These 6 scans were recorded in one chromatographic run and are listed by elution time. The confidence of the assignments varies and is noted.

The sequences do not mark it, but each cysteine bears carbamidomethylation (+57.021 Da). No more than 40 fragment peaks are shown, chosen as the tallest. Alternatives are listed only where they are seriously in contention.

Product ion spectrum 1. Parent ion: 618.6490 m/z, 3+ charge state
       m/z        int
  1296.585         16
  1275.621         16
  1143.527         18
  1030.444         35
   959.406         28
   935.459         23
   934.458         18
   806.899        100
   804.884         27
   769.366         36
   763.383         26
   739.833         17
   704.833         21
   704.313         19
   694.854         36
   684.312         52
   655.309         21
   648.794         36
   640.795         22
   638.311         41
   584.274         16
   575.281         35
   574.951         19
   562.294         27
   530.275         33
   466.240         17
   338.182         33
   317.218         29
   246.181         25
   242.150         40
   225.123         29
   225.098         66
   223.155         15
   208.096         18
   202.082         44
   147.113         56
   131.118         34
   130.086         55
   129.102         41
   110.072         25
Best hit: IQSHISENRDEVEAVK - very strong
Matched peaks: y14²⁺ at 806.899; SH internal at 225.098; y1 at 147.113; y1-NH3 at 130.086; y11²⁺ at 638.311; y1-H2O at 129.102; b2 at 242.150; y12²⁺ at 694.854; b13²⁺ at 769.366; y9²⁺ at 530.275; SHI internal at 338.182; b2-NH3 at 225.123; y3 at 317.218; b14²⁺ at 804.884; b5-NH3 at 562.294; y13²⁺ at 763.383; y2 at 246.181; immonium H at 110.072; b11²⁺ at 655.309; b4 at 466.240; y11 at 1275.621

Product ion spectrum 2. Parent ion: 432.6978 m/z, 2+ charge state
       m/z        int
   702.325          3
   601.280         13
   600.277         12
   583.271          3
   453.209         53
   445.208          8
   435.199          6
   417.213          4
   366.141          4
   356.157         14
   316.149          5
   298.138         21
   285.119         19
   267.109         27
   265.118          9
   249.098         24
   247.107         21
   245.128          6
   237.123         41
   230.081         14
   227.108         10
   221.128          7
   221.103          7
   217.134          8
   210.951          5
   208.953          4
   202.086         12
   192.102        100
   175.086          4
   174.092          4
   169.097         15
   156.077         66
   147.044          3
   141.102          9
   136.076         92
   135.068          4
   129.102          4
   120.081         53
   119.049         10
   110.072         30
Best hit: YTFPAEH - very strong
Matched peaks: immonium Y at 136.076; y1 at 156.077; y4 at 453.209; immonium F at 120.081; a2 at 237.123; immonium H at 110.072; y2-H2O at 267.109; b2-H2O at 247.107; PAE internal at 298.138; y2 at 285.119; PA internal at 169.097; y3 at 356.157; y5 at 600.277; y4²⁺ at 227.108; b2 at 265.118; PA-CO internal at 141.102; FPAE internal at 445.208; FP-CO internal at 217.134; y4-H2O at 435.199; FP internal at 245.128; TFPA internal at 417.213

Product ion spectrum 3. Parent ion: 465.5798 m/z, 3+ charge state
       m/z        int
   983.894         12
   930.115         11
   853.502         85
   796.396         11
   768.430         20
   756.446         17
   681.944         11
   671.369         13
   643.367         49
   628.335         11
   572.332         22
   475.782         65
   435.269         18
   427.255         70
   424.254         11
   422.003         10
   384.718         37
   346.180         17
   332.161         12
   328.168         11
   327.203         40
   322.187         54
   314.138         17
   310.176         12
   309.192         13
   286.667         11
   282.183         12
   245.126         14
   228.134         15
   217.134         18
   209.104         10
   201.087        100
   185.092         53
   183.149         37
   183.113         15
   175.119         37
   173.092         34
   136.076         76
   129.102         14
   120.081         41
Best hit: [Carbamyl]-AAQMPPLAHIFR - strong
Matched peaks: y7 at 853.502; y7²⁺ at 427.255; y8²⁺ at 475.782; y2 at 322.187; y5 at 643.367; immonium F at 120.081; y1 at 175.119; y4 at 572.332; y3 at 435.269; y6 at 756.446; PLA internal at 282.183; y4²⁺ at 286.667; AH internal at 209.104

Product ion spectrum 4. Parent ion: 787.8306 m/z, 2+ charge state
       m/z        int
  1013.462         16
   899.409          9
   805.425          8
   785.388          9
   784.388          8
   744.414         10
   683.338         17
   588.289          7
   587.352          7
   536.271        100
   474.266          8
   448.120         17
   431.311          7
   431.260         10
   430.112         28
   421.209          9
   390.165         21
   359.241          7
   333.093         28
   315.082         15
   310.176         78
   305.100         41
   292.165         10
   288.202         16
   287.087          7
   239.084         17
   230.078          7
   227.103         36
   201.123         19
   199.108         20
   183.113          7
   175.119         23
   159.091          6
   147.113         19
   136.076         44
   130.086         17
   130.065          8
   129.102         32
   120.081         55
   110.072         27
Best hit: [Acetyl]-CMDLNDTFPEYK - very strong
Matched peaks: y4 at 536.271; y2 at 310.176; immonium F at 120.081; immonium Y at 136.076; PE internal at 227.103; y1-H2O at 129.102; PEY internal at 390.165; PE-CO internal at 199.108; y1 at 147.113; y1-NH3 at 130.086; y5 at 683.338; y8 at 1013.462; y2-H2O at 292.165; y3-H2O at 421.209; y7 at 899.409; y6 at 784.388; ND internal at 230.078

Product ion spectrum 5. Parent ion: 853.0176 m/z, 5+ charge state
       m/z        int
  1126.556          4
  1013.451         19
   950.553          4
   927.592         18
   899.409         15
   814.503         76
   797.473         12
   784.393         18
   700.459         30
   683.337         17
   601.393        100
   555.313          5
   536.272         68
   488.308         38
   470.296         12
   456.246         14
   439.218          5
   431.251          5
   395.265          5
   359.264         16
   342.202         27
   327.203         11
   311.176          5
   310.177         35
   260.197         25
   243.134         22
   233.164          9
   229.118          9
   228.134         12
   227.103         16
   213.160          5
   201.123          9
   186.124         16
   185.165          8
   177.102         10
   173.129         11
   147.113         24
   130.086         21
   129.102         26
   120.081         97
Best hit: IHTDSSLLLADITDKFGQRAFVGKVCM[Oxidation]DLNDTFPEYK - strong
Matched peaks: immonium F at 120.081; y4 at 536.272; y2 at 310.177; y1-H2O at 129.102; y1 at 147.113; y1-NH3 at 130.086; y8 at 1013.451; y6 at 784.393; y5 at 683.337; y7 at 899.409; y3 at 439.218; y9 at 1126.556

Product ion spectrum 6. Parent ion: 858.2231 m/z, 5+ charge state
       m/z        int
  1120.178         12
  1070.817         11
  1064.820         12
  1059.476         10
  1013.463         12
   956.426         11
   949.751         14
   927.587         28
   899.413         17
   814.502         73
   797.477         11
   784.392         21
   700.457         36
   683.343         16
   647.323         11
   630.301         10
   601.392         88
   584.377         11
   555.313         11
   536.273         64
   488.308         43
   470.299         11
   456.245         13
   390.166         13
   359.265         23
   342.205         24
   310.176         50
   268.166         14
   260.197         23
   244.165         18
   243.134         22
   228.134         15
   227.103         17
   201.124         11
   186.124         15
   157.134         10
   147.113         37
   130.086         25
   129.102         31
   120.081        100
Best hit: [Acetyl]-IHTDSSLLLADITDKFGQRAFVGKVCMDLNDTFPEYK - weak
Matched peaks: immonium F at 120.081; y4 at 536.273; y2 at 310.176; y1 at 147.113; y1-H2O at 129.102; y1-NH3 at 130.086; y6 at 784.392; y7 at 899.413; y5 at 683.343; PEY internal at 390.166; y8 at 1013.463

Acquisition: The sample comes from Homo sapiens. Fragmented using HCD.